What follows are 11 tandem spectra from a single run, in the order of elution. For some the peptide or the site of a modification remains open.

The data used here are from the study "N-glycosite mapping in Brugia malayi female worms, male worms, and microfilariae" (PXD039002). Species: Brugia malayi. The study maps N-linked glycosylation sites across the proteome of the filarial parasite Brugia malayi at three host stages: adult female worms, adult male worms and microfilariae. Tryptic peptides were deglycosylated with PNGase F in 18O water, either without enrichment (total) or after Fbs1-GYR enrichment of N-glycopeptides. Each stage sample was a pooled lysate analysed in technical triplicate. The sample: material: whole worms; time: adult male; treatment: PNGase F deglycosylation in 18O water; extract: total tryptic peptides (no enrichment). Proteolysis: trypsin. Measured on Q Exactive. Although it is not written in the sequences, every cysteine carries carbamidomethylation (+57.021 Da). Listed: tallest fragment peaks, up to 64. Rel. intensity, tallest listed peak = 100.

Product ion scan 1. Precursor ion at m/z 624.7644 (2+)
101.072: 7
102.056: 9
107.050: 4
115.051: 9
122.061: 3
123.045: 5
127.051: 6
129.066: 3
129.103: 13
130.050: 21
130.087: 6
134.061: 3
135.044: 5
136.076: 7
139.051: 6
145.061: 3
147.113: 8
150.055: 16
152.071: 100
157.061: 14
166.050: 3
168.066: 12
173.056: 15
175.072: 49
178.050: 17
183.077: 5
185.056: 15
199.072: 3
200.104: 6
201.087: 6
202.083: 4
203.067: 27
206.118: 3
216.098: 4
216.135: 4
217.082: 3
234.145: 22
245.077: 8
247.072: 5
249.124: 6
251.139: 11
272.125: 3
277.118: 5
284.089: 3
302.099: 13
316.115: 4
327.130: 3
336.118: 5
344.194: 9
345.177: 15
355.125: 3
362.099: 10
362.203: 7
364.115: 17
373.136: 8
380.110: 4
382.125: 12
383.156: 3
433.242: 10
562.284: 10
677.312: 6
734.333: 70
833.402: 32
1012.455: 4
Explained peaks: no assignments
Top hit: unidentified

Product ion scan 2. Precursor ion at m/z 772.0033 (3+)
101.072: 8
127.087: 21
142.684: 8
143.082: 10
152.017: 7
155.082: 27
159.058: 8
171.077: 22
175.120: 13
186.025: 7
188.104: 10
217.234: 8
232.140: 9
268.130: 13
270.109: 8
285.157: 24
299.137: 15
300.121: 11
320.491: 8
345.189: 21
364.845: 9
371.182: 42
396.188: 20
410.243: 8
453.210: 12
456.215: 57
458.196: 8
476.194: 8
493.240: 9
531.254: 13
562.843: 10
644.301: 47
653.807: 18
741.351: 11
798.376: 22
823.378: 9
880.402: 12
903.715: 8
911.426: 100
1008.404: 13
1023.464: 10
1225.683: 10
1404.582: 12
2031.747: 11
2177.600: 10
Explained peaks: no assignments
Top hit: no peptide assigned

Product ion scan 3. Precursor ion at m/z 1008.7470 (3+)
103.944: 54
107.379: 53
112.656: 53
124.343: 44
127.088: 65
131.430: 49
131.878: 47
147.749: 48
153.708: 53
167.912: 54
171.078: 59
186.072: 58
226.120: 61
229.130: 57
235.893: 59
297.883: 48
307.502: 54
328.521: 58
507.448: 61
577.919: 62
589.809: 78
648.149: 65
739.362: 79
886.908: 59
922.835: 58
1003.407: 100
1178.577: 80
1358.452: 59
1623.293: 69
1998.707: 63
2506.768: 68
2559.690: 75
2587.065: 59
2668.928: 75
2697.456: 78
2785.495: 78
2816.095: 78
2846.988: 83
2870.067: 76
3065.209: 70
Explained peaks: no assignments
Top hit: no reliable match

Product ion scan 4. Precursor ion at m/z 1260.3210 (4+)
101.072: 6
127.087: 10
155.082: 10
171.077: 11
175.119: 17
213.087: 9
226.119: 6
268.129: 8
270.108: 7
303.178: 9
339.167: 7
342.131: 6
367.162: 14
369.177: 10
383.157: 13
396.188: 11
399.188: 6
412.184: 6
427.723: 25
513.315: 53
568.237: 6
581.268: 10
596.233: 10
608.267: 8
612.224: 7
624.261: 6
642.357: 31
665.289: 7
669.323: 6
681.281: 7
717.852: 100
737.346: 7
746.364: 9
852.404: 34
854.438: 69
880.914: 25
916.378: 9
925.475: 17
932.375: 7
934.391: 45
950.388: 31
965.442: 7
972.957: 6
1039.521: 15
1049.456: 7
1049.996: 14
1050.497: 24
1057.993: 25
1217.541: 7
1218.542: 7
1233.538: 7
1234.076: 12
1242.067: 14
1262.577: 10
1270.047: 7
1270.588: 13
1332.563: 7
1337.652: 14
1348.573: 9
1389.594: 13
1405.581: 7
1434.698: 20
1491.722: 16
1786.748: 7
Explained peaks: no assignments
Top hit: unknown

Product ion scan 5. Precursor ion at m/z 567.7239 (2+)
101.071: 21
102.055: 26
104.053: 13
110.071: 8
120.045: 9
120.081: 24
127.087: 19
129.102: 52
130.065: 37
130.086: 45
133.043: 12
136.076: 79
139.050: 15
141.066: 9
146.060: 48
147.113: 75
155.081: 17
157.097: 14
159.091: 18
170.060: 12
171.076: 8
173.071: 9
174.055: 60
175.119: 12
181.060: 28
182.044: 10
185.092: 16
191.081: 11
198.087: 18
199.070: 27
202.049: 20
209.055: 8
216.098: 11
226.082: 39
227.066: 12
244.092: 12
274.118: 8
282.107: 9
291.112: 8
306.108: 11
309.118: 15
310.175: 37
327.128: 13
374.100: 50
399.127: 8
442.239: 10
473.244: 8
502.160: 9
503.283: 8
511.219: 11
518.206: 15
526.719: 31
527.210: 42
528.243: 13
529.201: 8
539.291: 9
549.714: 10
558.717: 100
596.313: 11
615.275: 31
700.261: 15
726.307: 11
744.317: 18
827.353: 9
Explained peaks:
120.081	imm F
129.102	y1-H2O
130.086	y1-NH3
133.043	imm C(cam)
147.113	y1
558.717	precursor-H2O²⁺
726.307	y6
Top hit: TFCDDSDFK
Probability: 0.25
Runners-up: another sequence or form (confidence 0.75)

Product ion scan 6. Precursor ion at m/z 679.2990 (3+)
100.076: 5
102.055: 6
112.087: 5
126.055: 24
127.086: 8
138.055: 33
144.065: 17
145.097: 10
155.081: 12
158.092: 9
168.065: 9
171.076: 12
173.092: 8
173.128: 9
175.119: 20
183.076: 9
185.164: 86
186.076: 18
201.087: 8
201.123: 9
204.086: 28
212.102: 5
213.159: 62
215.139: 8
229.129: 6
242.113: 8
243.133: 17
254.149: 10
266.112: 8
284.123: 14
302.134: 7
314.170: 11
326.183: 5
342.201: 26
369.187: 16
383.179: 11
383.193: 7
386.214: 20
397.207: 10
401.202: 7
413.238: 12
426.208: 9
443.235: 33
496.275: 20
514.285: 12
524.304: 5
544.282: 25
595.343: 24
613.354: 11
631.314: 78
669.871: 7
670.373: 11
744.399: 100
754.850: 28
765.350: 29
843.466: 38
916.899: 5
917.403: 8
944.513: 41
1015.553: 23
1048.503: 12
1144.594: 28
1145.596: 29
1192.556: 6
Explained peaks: no assignments
Top hit: no peptide assigned
Several fragments fit a peptide of similar m/z: VLEATVISTGPGGR (2+), giving y1 175.119, b2 213.159, b3 342.201, y4 386.214, b4 413.238, y5 443.235, b5 514.285, y6 544.282, b6 613.354, y7 631.314, y8 744.399, y9 843.466, y10 944.513, y11 1015.553, y12 1144.594

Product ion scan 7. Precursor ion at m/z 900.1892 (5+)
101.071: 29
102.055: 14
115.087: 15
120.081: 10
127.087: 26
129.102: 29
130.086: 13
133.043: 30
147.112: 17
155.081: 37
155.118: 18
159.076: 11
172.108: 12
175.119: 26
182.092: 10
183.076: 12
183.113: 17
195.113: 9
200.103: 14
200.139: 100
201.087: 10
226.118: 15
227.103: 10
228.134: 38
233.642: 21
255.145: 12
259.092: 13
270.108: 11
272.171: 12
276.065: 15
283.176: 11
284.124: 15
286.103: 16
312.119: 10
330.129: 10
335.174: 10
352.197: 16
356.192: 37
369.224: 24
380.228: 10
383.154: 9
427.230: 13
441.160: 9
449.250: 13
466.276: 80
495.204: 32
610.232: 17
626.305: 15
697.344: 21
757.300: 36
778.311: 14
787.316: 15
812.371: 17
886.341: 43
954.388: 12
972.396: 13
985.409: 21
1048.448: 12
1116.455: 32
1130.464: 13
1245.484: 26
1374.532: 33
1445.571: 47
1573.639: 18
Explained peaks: no assignments
Top hit: unassigned
Several fragments fit a peptide of similar m/z: NIQAEEMVEFDCGMK (2+), giving y1 147.112, b2 228.134, y3 335.174, b3 356.192, b4 427.230, y4 495.204, y5 610.232, y6 757.300, y7 886.341, y8 985.409, y9 1116.455, y11 1374.532, y12 1445.571, y13 1573.639

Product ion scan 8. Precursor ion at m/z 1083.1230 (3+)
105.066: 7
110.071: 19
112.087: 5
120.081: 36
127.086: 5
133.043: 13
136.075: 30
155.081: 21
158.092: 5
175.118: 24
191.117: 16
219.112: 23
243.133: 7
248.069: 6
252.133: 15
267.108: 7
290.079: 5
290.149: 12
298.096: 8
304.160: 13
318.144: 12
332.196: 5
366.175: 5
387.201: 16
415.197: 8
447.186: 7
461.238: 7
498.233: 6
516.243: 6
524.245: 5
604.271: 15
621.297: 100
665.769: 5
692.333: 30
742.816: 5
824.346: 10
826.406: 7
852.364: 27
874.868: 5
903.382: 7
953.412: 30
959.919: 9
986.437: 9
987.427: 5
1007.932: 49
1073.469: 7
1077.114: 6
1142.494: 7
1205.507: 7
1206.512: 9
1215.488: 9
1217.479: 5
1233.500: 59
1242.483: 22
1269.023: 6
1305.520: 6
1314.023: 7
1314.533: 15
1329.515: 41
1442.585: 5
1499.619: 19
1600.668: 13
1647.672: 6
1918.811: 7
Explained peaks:
110.071	imm H
112.087	imm R-NH3
120.081	imm F
127.086	int(PG-CO)
133.043	imm C(cam)
136.075	imm Y
155.081	int(PG)
158.092	y1-NH3
175.118	y1
191.117	a2
219.112	b2
243.133	int(LE)
248.069	int(CS)
252.133	int(PPG)
267.108	int(EH)
290.079	int(CE)
298.096	int(HC)
304.160	y2
318.144	int(PGY)
332.196	b3
366.175	int(VEH)
415.197	int(PPGY)
447.186	int(PGYE)
461.238	b4
516.243	int(PPGYT)
524.245	y4
604.271	y5-NH3
621.297	y5
692.333	y6
742.816	b13²⁺
824.346	b14²⁺
826.406	b7
852.364	y7
874.868	b15²⁺
903.382	b16²⁺
953.412	y8
959.919	b17²⁺
986.437	b8
1007.932	y18²⁺
1073.469	b9
1077.114	precursor-H2O³⁺
1205.507	a10
1206.512	a10 isotope
1215.488	b10-H2O
1233.500	b10
1242.483	y10
1314.023	b23²⁺
1314.533	b23²⁺ isotope
1329.515	y11
1499.619	y13
1600.668	y14
Top hit: FALEVEHCSCPPGYTGLSCETCAPGYER
Probability: 0.99

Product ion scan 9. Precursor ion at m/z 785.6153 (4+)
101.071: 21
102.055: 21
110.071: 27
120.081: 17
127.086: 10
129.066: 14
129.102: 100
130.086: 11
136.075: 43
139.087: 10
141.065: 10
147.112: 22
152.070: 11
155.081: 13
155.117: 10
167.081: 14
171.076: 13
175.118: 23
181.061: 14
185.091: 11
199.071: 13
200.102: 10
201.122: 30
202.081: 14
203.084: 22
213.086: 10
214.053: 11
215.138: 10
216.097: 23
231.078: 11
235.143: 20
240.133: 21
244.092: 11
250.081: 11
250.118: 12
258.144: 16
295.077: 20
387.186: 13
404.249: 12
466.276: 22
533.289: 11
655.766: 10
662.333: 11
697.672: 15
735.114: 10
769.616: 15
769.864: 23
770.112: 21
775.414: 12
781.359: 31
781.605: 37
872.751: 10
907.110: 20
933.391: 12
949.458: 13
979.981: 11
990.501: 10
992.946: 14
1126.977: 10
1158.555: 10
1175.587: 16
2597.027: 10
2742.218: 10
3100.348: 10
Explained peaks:
101.071	imm Q
102.055	imm E
129.102	y1-H2O
130.086	y1-NH3
147.112	y1
231.078	b2-CH4SO
258.144	y2-H2O
295.077	b2
404.249	y3
533.289	y4
662.333	y5
769.616	precursor-CH4SO⁴⁺
769.864	precursor-CH4SO⁴⁺ isotope
770.112	precursor-CH4SO⁴⁺ 2nd isotope
775.414	y6
781.359	precursor-NH3⁴⁺
781.605	precursor-NH3⁴⁺ isotope
872.751	y23³⁺
933.391	b16²⁺
990.501	y8
1158.555	y10-NH3
1175.587	y10
Top hit: M(+15.99)M(+15.99)QTENDLDKAQEDLAVANTNLEEKEK
Probability: 0.90

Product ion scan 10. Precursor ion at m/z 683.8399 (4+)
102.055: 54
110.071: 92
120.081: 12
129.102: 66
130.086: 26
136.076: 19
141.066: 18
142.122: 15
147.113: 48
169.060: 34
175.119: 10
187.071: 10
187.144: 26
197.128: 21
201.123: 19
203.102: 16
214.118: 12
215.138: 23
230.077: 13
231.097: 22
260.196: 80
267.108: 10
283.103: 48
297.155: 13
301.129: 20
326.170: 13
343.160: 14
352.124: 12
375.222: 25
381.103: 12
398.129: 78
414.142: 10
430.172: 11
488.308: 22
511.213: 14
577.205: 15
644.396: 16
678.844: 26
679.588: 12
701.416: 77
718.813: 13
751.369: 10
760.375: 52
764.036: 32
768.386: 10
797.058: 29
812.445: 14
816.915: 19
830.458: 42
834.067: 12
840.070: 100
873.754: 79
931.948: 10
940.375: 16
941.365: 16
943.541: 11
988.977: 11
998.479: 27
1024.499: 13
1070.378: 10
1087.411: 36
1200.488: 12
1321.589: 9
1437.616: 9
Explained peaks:
102.055	imm E
110.071	imm H
136.076	imm Y
175.119	y1
187.144	a2
197.128	b2-H2O
215.138	b2
326.170	b3-H2O
343.160	int(EVN)
679.588	precursor-NH3⁴⁺
718.813	y12²⁺
764.036	y20³⁺
768.386	y6
797.058	y21³⁺
840.070	y22³⁺
873.754	y23³⁺
988.977	y17²⁺
998.479	y8
1024.499	y18²⁺
1321.589	y11
Top hit: ITEVNQAADKLIDEGHTEYETISR
Probability: 0.90

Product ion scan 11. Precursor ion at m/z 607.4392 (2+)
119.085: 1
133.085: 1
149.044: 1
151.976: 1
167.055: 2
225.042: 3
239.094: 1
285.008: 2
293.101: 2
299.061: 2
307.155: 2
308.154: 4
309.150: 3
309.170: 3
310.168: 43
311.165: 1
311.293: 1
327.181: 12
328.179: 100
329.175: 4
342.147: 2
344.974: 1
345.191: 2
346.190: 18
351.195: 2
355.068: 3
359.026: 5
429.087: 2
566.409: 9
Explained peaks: no assignments
Top hit: unknown